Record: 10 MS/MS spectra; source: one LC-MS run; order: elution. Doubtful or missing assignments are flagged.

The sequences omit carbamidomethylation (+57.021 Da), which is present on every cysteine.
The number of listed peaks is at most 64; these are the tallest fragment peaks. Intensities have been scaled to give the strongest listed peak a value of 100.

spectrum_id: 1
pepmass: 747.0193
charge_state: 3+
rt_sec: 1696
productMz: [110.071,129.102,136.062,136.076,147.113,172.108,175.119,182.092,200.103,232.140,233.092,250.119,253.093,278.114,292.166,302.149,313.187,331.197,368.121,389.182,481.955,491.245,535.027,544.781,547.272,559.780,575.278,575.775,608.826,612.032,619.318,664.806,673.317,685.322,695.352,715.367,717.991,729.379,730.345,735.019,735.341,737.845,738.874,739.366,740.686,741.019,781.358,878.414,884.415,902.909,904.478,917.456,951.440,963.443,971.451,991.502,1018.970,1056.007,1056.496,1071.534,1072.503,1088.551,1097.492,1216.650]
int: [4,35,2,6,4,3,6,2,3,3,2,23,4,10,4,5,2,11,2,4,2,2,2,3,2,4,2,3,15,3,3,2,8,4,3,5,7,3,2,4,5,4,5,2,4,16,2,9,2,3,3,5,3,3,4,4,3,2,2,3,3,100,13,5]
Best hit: QAISIRDHMN(+0.98)TSAQGHSQEK
P(correct): 60%
Lower-ranked matches: QAISIRDHMNTSAQGHSQEK with an M+1 precursor (prob. 20%)
Either deamidation, or the instrument picked a heavier isotope.
What each peak is (first sequence): immonium H = 110.071, y1-H2O = 129.102, y1 = 147.113, a2 = 172.108, b2-H2O = 182.092, b2 = 200.103, b3 = 313.187, y4 = 491.245, b10-H2O^2 = 575.278, b10-NH3^2 = 575.775, y6 = 685.322, precursor-H2O^3 = 741.019, y8 = 884.415, y9 = 971.451, y19^2 = 1056.007, y10 = 1072.503

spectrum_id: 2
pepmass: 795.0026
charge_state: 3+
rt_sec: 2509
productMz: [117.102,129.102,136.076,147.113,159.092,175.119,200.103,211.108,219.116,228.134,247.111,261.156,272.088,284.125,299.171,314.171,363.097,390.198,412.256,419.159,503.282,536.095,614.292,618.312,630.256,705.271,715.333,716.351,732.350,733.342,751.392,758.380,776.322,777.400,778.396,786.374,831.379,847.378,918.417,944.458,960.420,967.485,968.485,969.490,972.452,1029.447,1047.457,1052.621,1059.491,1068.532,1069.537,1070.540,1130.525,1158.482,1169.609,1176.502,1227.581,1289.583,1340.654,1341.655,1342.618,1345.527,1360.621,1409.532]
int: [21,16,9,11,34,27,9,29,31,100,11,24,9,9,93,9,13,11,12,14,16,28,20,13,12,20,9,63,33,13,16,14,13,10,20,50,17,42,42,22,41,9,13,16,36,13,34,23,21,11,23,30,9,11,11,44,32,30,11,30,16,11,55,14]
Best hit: RVEDQSAWPSM(+15.99)DDDEEEAGAK with an M+2 precursor
P(correct): 75%
What each peak is: y1-H2O = 129.102, y1 = 147.113, immonium W = 159.092, y13^2 = 705.271, b6 = 715.333, y7 = 733.342, a7 = 758.380, b7 = 786.374, a8 = 944.458, b8 = 972.452, y13-CH4SO = 1345.527, y13 = 1409.532

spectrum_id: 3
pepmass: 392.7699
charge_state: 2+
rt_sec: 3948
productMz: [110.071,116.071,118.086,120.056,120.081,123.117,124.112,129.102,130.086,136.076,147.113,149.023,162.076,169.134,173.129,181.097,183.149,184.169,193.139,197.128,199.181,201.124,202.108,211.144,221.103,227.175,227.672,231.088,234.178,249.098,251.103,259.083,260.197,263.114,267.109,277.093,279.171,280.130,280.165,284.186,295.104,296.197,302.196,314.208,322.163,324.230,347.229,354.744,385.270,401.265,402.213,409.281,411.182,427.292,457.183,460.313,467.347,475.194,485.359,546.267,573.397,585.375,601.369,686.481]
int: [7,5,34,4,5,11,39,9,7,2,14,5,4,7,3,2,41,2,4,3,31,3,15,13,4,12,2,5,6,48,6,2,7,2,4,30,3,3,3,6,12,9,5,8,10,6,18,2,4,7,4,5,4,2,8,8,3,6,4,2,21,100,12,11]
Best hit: LPLLSLK with an M+1 precursor
P(correct): 50%
Lower-ranked matches: PLILTVK with an M+1 precursor (prob. 50%)
The evidence is split between these peptides.
What each peak is (first sequence): y1-H2O = 129.102, y1-NH3 = 130.086, y1 = 147.113, a2 = 183.149, b2 = 211.144, y2 = 260.197, b3 = 324.230, y3 = 347.229, y4 = 460.313, y5 = 573.397

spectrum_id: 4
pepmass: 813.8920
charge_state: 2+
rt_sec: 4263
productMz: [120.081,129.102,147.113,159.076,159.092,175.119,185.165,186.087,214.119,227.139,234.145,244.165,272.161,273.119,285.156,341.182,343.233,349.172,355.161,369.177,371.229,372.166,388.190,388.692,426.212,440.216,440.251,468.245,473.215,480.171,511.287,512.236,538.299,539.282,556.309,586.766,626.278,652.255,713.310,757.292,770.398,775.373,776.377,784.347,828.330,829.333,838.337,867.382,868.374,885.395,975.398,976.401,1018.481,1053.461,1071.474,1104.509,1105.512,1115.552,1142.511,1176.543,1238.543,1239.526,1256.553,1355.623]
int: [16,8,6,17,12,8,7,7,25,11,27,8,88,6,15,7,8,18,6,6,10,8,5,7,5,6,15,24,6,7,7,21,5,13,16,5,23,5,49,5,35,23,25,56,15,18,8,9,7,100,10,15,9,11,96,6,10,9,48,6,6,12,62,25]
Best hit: TGIVNAWTASNYDSK
P(correct): 99%
What each peak is: y1-H2O = 129.102, y1 = 147.113, b2 = 159.076, immonium W = 159.092, int NA = 186.087, int VN = 214.119, y2 = 234.145, a3 = 244.165, b3 = 272.161, int ASN = 273.119, int VNA = 285.156, a4 = 343.233, y3 = 349.172, b4 = 371.229, int NAW = 372.166, b5-NH3 = 468.245, int NAWT = 473.215, int SNYD = 480.171, y4 = 512.236, b6-H2O = 538.299, b6-NH3 = 539.282, b6 = 556.309, y5 = 626.278, y6 = 713.310, y7 = 784.347, y8-H2O = 867.382, y8-NH3 = 868.374, y8 = 885.395, y9-H2O = 1053.461, y9 = 1071.474, b11 = 1115.552, y10 = 1142.511, y11-H2O = 1238.543, y11-NH3 = 1239.526, y11 = 1256.553, y12 = 1355.623

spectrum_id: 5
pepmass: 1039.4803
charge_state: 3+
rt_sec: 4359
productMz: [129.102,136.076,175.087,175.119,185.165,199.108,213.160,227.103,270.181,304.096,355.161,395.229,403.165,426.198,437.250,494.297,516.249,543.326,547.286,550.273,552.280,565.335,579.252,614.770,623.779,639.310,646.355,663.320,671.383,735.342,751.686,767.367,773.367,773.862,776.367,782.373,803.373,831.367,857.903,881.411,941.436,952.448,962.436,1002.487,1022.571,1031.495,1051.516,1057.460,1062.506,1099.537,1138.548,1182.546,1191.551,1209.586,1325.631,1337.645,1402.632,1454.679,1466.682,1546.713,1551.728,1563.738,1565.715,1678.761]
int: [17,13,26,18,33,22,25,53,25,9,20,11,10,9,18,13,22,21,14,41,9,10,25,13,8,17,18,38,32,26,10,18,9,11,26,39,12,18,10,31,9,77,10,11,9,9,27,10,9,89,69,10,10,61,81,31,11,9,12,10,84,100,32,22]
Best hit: GVPGSEHAPPPSSW(+15.99)YPEPEPSEDQPSALR
P(correct): 35%
What each peak is: a2 = 129.102, immonium Y = 136.076, y1 = 175.119, y5 = 543.326, y10^2 = 550.273, int PGSEHA = 579.252, y12^2 = 663.320, y6 = 671.383, b8 = 735.342, y14-H2O^2 = 767.367, y14^2 = 776.367, y15^2 = 857.903, y9 = 1002.487, y10 = 1099.537, b13-H2O = 1182.546, y21^2 = 1191.551, y12 = 1325.631, b14 = 1402.632, y13 = 1454.679, y14 = 1551.728, b15 = 1565.715

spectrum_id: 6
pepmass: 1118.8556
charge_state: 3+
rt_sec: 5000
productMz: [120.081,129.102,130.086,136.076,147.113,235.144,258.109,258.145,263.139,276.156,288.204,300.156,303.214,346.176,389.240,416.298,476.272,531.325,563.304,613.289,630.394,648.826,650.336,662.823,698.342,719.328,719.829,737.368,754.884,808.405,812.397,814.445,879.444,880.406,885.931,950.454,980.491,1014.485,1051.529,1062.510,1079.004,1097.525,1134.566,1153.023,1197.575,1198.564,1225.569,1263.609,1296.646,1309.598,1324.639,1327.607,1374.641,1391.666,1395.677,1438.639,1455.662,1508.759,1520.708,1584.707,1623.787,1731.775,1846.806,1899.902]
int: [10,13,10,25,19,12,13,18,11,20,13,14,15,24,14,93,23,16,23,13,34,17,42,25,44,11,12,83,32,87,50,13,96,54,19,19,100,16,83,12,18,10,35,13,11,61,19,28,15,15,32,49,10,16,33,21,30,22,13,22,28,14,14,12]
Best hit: EKLINSLKEGSSFEGLESSTASSM(+15.99)ELEELR with a calcium ion in place of two protons (+37.947 Da) (unlocalised)
P(correct): 40%
What each peak is: immonium F = 120.081, b2 = 258.145, y2 = 288.204, b12^2 = 662.823, y13-H2O^2 = 719.328, y13-H2O^2 isotope = 719.829, b16^2 = 885.931, b17^2 = 950.454, b20-H2O^2 = 1079.004, precursor-CH4SO^3 = 1097.525, a12 = 1296.646, b12 = 1324.639, y13-CH4SO = 1391.666, y13-NH3 = 1438.639, y13 = 1455.662, y14-CH4SO = 1520.708, y14 = 1584.707, b17 = 1899.902

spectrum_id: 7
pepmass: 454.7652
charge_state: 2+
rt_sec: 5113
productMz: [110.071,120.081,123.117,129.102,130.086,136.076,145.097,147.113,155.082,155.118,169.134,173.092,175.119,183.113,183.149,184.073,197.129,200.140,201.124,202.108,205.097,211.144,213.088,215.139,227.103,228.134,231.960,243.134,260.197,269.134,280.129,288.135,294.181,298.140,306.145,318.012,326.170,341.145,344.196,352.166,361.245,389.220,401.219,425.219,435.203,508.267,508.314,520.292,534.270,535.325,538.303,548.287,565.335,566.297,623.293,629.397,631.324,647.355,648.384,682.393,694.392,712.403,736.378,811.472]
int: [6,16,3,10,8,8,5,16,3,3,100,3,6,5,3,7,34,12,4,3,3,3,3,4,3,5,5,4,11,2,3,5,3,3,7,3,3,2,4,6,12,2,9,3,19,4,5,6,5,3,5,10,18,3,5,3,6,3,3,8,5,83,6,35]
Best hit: PVFGFTIK
P(correct): 99%
What each peak is: immonium F = 120.081, y1-H2O = 129.102, y1-NH3 = 130.086, y1 = 147.113, a2 = 169.134, b2 = 197.129, int FG = 205.097, int TI = 215.139, y2 = 260.197, int GFT-H2O = 288.135, int GFT = 306.145, b3 = 344.196, int FGF = 352.166, y3 = 361.245, b4 = 401.219, y4 = 508.314, a5 = 520.292, b5 = 548.287, y5 = 565.335, b6-H2O = 631.324, y6-H2O = 694.392, y6 = 712.403, y7 = 811.472

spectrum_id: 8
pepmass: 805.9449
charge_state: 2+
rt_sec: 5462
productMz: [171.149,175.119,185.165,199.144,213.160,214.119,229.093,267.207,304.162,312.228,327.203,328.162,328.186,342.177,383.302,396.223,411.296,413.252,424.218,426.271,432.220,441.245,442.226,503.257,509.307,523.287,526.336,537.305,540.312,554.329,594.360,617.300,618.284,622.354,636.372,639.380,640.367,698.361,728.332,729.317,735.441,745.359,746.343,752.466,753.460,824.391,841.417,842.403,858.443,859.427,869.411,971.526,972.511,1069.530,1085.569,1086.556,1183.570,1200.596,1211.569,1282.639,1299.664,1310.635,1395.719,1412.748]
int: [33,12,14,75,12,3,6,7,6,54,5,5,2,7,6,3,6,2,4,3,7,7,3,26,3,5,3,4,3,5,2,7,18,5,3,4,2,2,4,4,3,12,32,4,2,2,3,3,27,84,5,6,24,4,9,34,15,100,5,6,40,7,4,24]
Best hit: VVLVNNILQN(+0.98)AQER
P(correct): 98%
What each peak is: a2 = 171.149, y1 = 175.119, int VL-CO = 185.165, b2 = 199.144, int VL = 213.160, int VN = 214.119, int NN = 229.093, y2 = 304.162, b3 = 312.228, int LVN = 327.203, int VNN = 328.162, int NNI = 342.177, a4 = 383.302, b4 = 411.296, int VLVN = 426.271, y3 = 432.220, int LVNN = 441.245, y4 = 503.257, y5 = 618.284, b6-NH3 = 622.354, b6 = 639.380, y12-NH3^2 = 698.361, y6-H2O = 728.332, y6-NH3 = 729.317, b7-NH3 = 735.441, y6 = 746.343, b7 = 752.466, y7-H2O = 841.417, y7-NH3 = 842.403, y7 = 859.427, y8 = 972.511, y9-NH3 = 1069.530, y9 = 1086.556, y10-NH3 = 1183.570, y10 = 1200.596, y11-NH3 = 1282.639, y11 = 1299.664, y12-NH3 = 1395.719, y12 = 1412.748

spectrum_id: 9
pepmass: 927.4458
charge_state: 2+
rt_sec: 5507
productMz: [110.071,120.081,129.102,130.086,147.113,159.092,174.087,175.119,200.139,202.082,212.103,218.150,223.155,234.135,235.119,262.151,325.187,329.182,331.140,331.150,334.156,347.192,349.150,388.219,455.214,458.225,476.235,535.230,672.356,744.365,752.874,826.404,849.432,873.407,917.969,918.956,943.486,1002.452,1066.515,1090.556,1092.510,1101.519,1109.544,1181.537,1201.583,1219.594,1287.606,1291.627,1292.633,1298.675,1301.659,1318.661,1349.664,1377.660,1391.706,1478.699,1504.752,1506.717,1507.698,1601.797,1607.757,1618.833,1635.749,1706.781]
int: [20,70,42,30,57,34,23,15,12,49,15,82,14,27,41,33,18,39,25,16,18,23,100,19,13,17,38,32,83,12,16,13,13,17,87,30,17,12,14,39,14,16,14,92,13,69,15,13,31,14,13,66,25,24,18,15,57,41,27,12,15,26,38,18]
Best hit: KLALSRCETCGTEEAK with an M+1 precursor
P(correct): 80%
What each peak is: y1-H2O = 129.102, y1-NH3 = 130.086, y1 = 147.113, y2-H2O = 200.139, y2 = 218.150, y3-H2O = 329.182, y3 = 347.192, y4-H2O = 458.225, y4 = 476.235, b10-H2O = 1201.583, b10 = 1219.594, a12 = 1349.664, b12 = 1377.660, b13 = 1506.717, a14 = 1607.757, b14 = 1635.749, b15 = 1706.781

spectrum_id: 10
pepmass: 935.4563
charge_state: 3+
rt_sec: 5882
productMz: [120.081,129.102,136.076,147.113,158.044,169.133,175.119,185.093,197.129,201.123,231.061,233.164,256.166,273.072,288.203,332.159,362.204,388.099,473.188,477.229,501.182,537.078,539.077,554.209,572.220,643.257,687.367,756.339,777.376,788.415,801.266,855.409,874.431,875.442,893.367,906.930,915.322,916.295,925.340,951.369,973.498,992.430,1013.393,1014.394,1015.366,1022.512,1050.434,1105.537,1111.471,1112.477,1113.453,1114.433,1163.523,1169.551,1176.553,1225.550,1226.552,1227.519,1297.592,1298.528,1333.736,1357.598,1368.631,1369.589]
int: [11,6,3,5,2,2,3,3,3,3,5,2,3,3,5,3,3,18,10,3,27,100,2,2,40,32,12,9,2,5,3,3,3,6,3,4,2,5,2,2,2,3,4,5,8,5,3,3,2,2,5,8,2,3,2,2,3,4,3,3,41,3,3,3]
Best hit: ISASSTFTPVPSTGLGMM(+15.99)FSTPIDNTK with an M+1 precursor
P(correct): 85%
What each peak is: immonium F = 120.081, y1-H2O = 129.102, y1 = 147.113, b2 = 201.123, y3 = 362.204, y4 = 477.229, y6 = 687.367, b8-H2O = 777.376, y7 = 788.415, b9-H2O = 874.431, y8 = 875.442, y17^2 = 906.930, b10-H2O = 973.498, y9 = 1022.512, y10 = 1169.551, y12 = 1357.598

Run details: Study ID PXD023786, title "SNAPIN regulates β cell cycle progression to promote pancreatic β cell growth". This one is from Mus musculus. Protease: trypsin. Fragmentation: HCD; instrument: Orbitrap Fusion Lumos.